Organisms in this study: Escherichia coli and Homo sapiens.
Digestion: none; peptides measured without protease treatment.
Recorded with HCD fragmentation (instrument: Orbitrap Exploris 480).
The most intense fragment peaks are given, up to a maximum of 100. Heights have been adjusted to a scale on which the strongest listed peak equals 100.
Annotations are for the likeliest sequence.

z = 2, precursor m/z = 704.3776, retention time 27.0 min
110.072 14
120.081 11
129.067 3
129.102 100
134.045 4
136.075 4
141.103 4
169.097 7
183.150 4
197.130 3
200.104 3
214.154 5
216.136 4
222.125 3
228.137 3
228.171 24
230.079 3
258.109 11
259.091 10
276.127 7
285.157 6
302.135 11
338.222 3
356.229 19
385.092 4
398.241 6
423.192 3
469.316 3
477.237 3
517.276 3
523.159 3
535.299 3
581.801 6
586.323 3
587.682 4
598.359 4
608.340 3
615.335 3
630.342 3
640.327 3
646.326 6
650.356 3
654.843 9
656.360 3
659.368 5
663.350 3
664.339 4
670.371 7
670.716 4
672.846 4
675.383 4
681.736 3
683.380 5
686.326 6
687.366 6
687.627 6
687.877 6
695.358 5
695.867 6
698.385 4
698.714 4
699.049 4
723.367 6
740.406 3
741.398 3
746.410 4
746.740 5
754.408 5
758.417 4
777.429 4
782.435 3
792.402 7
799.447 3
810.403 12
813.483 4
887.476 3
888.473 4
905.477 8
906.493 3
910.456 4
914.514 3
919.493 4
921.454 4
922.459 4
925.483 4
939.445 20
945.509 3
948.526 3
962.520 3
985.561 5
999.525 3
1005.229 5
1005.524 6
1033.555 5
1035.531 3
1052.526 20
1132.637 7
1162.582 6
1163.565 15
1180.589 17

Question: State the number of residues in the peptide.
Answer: 12 residues long.

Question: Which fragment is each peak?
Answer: 228.17 b2 | 1052.53 y9 | 939.45 y8 | 356.23 b3 | 1180.59 y10 | 1163.57 y10-NH3 | 810.40 y7 | 258.11 y2-H2O | 120.08 F immonium | 259.09 y2-NH3 | 654.84 y11++ | 1132.64 b10 | 398.24 b7-H2O++ | 723.37 y6 | 646.33 y11-NH3++ | 695.87 parent-NH3++ | 1162.58 y10-H2O | 985.56 b9 | 598.36 b5 | 813.48 b7 | 469.32 b4 | 338.22 b3-H2O | 423.19 y3

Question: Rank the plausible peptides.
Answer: {"VKQIESKTAFQE": "99%"}

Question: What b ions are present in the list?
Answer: b2, b3, b4, b5, b7, b9 and b10.